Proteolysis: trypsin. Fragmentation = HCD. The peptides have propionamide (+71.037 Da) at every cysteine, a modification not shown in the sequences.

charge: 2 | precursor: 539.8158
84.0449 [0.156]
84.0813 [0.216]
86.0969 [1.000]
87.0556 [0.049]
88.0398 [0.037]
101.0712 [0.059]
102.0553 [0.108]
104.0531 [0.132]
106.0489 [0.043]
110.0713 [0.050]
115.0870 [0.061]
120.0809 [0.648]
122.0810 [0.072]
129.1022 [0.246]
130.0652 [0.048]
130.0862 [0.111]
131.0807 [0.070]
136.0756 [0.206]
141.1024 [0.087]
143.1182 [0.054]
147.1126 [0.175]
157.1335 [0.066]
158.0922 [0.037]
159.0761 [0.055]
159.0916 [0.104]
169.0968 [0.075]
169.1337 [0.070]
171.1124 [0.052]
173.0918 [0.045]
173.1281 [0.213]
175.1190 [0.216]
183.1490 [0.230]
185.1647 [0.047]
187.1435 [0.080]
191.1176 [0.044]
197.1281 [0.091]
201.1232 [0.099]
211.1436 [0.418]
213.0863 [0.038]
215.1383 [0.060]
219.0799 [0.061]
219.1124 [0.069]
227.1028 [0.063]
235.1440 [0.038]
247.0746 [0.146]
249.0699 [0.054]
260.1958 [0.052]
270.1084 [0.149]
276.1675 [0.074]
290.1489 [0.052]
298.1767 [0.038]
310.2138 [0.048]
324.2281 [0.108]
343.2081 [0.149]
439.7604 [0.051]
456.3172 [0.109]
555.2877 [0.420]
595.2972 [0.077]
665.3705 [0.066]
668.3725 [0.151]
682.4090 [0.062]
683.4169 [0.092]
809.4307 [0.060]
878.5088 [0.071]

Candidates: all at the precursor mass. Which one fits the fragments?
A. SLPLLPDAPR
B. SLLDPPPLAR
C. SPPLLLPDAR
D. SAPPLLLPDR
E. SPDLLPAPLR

Candidate A. The b and y ion matches total 8 for A, 4 for B, 1 for C, 3 for D and 1 for E.

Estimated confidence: very strong
Marked peaks:
- 86.0969: L/I immonium
- 88.0398: D immonium
- 158.0922: y1-NH3+
- 173.1281: a2+
- 175.1190: y1+
- 201.1232: b2+
- 298.1767: b3+
- 324.2281: internal-LPL
- 343.2081: y3+
- 439.7604: y8++
- 555.2877: y5+
- 668.3725: y6+
- 878.5088: y8+